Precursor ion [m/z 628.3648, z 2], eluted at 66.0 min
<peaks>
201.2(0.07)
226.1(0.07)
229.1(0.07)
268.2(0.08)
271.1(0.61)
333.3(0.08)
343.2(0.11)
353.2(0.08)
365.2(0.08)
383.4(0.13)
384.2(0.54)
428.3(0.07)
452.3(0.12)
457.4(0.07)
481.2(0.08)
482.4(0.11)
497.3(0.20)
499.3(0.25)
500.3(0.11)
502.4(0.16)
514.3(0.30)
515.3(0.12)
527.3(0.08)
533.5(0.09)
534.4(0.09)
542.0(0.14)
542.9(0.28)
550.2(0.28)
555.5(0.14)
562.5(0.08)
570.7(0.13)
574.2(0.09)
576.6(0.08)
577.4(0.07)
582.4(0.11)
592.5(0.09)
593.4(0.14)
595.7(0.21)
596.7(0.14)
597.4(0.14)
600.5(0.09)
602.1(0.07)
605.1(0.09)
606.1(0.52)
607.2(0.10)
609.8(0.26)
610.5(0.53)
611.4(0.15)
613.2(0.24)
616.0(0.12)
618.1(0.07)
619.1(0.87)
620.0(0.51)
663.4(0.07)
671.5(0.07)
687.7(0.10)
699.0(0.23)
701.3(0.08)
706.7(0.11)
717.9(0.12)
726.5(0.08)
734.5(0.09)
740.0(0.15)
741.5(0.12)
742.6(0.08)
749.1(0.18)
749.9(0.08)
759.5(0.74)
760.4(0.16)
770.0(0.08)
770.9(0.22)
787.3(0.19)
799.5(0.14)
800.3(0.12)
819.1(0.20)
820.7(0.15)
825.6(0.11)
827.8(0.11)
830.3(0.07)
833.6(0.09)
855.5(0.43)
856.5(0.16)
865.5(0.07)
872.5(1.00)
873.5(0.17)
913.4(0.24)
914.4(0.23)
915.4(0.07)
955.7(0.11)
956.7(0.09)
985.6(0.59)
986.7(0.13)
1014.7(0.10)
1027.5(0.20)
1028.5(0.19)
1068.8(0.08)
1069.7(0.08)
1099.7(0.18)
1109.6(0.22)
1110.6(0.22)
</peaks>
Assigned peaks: 872.5 (y7+) | 619.1 (parent-H2O++) | 759.5 (y6+) | 271.1 (b2+) | 985.6 (y8+) | 384.2 (b3+) | 855.5 (y7-NH3+) | 499.3 (y4+) | 913.4 (b7+) | 1109.6 (b9+) | 497.3 (b4+) | 1099.7 (y9+) | 873.5 (y7+ isotope) | 760.4 (y6+ isotope) | 856.5 (y7-NH3+ isotope) | 986.7 (y8+ isotope) | 343.2 (y3+) | 500.3 (y4+ isotope) | 457.4 (b7++)
Possible sequences:
#1 (cam)-VNLIEMRPVK [80%]
#2 other [20%]

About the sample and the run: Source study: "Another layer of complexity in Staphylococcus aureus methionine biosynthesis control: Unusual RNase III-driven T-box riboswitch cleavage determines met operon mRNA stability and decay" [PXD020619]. The sample was prepared from Staphylococcus aureus subsp. aureus str. Newman. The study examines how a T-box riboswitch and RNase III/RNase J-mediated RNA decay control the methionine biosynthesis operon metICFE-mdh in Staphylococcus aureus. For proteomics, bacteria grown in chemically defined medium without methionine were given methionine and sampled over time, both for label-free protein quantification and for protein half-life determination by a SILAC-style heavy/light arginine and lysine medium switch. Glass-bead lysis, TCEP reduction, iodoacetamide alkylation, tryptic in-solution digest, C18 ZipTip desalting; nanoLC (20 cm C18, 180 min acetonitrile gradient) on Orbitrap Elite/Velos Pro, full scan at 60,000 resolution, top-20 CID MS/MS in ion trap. Experimental condition: strain: Newman; material: cells; medium: chemically defined medium without methionine; treatment: methionine addition after methionine deprivation; dose: 10 mM methionine; time: 60 min after methionine addition; method: Orbitrap Elite, label-free. Digestion of the proteins employed trypsin. The technique used to fragment the peptides was CID. Low-resolution MS/MS; allow 0.5 m/z on fragment masses.